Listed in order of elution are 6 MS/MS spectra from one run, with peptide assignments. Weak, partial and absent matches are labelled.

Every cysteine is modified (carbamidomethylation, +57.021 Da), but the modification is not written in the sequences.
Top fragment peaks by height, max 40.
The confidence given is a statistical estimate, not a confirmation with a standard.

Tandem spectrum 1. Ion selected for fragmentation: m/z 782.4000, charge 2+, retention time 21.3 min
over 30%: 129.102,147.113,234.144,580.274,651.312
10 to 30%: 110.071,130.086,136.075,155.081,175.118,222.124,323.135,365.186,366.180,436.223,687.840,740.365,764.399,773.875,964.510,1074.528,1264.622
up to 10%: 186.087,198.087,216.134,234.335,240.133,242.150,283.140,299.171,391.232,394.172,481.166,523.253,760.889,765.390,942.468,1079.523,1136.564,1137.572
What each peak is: y1-H2O = 129.102; y1-NH3 = 130.086; y1 = 147.113; internal QG = 186.087; y2-H2O = 216.134; y2 = 234.144; internal IAG = 242.150; b2-NH3 = 283.140; y3 = 365.186; y4 = 436.223; y5 = 523.253; y6 = 580.274; y7 = 651.312; y15-H2O++ = 687.840; y8 = 764.399; p-NH3++ = 773.875; y10 = 964.510; y11 = 1079.523; y12 = 1136.564; y12 M+1 = 1137.572; y14 = 1264.622
Possible peptides:
  [+43.0058]-KQGAGDSLIAGSAMSK	strong, 90%
Chemical formula: C63H110N20O24S
Mass error: +8.4 ppm

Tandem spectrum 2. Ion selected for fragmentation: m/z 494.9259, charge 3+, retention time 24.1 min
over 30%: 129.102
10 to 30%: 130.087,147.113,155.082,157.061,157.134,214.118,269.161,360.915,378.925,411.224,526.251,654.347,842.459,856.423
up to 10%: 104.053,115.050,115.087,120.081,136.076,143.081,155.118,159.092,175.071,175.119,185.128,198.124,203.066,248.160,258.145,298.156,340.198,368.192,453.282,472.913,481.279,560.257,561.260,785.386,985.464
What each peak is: M immonium = 104.053; y1-H2O = 129.102; y1-NH3 = 130.087; Y immonium = 136.076; y1 = 147.113; internal AAA = 214.118; y2 = 248.160; b4-NH3 = 368.192; y3 = 411.224; b5-NH3 = 481.279; y4 = 526.251; y5 = 654.347; y6 = 785.386; y7 = 856.423; y8 = 985.464
Possible peptides:
  [+43.0058]-KAAALEAMKDYTK	very strong, 99%
Chemical formula: C64H107N17O21S
Mass error: +0.7 ppm
From protein: Stress-induced-phosphoprotein 1 (STIP1, P31948)
Position in protein: 434-446

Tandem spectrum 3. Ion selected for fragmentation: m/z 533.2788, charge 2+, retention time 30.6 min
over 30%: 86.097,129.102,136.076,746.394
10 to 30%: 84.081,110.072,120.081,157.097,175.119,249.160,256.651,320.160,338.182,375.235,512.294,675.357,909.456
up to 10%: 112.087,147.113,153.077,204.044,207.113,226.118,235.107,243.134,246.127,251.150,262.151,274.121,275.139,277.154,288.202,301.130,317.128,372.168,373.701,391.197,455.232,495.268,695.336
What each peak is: L/I immonium = 86.097; H immonium = 110.072; R-NH3 immonium = 112.087; a1 = 129.102; Y immonium = 136.076; b1 = 157.097; y1 = 175.119; internal YA-CO = 207.113; internal YA = 235.107; internal HL = 251.150; y4++ = 256.651; y2 = 262.151; internal YH = 301.130; b2 = 320.160; y5++ = 338.182; internal AYH = 372.168; y6++ = 373.701; y3 = 375.235; b3 = 391.197; y7++ = 455.232; y4-NH3 = 495.268; y4 = 512.294; y5 = 675.357; y6 = 746.394; y7 = 909.456
Possible peptides:
  [+43.0058]-LYAYHLSR	very strong, 99%
Chemical formula: C49H72N14O13
Mass error: +2.5 ppm
From protein: Dipeptidyl peptidase 3 (DPP3, Q9NY33)
Position in protein: 32-39

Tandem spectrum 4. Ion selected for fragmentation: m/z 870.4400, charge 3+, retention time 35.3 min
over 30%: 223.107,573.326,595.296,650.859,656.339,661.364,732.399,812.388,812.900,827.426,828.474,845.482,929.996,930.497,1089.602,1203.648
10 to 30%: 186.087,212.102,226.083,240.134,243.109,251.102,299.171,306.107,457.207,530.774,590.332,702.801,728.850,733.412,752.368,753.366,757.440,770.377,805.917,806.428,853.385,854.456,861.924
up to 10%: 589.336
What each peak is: a2 = 223.107; b2 = 251.102; internal PPFD = 457.207; y5 = 590.332; internal PPFDAK = 656.339; y6 = 661.364; y7 = 732.399; y8 = 845.482; y17++ = 929.996; y17++ M+1 = 930.497; y10 = 1089.602; y11 = 1203.648
Possible peptides:
  SYEN[+0.9840]QKPPFDAKNPFLAAVTTNR	weak, 50%
  SYENQ[+0.9840]KPPFDAKNPFLAAVTTNR	very weak, 25%
  SYENQKPPFDAKNPFLAAVTTNR with an M+1 precursor	very weak, 10%
From protein: NADPH--cytochrome P450 reductase (POR, P16435)
Position in protein: 268-290

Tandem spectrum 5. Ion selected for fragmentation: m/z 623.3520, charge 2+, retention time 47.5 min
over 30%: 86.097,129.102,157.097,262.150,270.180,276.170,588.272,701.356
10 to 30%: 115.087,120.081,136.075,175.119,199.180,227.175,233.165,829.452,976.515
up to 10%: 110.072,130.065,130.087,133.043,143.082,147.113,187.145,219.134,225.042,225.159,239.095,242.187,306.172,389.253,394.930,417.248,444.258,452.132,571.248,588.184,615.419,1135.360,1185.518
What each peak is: L/I immonium = 86.097; F immonium = 120.081; a1 = 129.102; b1 = 157.097; y1 = 175.119; a2 = 242.187; y2 = 262.150; b2 = 270.180; internal FK = 276.170; a3 = 389.253; b3 = 417.248; y5-NH3 = 571.248; y5 = 588.272; y6 = 701.356; y7 = 829.452; y8 = 976.515
Possible peptides:
  [+43.0058]-IIFKLPNDSR	very strong, 99%
Chemical formula: C56H92N16O16
Mass error: +1.4 ppm
From protein: FAS-associated factor 2 (FAF2, Q96CS3)
Position in protein: 364-373

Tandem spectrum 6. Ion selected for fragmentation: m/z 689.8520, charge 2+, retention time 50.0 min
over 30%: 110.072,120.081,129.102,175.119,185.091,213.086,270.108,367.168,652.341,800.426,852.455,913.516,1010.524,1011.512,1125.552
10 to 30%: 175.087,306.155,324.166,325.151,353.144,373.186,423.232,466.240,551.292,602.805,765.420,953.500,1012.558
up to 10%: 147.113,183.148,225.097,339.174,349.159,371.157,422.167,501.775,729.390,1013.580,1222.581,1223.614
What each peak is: F immonium = 120.081; a1 = 129.102; y1 = 175.119; internal PD-CO = 185.091; internal PD = 213.086; internal PDG = 270.108; internal PDGT = 371.157; y3 = 423.232; y4 = 551.292; y11-H2O++ = 602.805; y5 = 652.341; y6 = 765.420; y7 = 852.455; y8 = 953.500; y9 = 1010.524; y10 = 1125.552
Possible peptides:
  [+43.0058]-LPDGTSLTQTFR	very strong, 99%
Chemical formula: C59H95N17O21
Mass error: +0.4 ppm
From protein: UBX domain-containing protein 1 (UBXN1, Q04323)
Position in protein: 220-231

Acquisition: The biological source of the sample is Homo sapiens. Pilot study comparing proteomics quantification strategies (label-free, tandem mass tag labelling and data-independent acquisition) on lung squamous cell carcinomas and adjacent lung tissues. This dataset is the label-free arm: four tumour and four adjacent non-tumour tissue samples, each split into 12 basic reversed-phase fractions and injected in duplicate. Conditions of this sample: material: lung tissue; clinical group: lung squamous cell carcinoma tumor; method: label-free LC-MS/MS, Q Exactive, basic reversed-phase fractionation; fraction: bRPLC fraction 10. The digest was prepared with trypsin. MS2 fragmentation method: HCD.